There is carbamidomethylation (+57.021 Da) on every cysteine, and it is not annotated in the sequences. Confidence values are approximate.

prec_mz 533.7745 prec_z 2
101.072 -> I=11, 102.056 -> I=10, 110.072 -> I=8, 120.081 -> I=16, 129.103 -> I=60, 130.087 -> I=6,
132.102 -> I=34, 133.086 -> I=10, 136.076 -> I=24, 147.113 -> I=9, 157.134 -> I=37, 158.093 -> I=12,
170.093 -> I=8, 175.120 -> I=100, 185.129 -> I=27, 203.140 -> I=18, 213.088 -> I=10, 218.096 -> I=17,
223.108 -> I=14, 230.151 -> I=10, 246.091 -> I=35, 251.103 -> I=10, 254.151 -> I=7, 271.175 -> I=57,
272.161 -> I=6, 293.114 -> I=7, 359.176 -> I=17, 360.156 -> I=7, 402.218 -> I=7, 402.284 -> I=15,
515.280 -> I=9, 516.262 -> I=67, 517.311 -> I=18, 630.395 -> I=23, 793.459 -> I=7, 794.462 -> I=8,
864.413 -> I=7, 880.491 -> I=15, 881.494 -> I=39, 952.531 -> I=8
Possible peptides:
#1 TKFETEQAL: possible, 45%
#2 something unlisted: possible, 55%
Fragment annotation: 132.102 (y1), 203.140 (y2), 230.151 (b2), 864.413 (b7), 185.129 (y2-H2O), 101.072 (imm Q), 102.056 (imm E), 120.081 (imm F)

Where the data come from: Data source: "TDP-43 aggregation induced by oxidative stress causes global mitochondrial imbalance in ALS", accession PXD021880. Sample species: Mus musculus. Protease: trypsin. Recorded on Q Exactive HF. Fragments with a clear isotope pattern were recalculated as singly charged ions.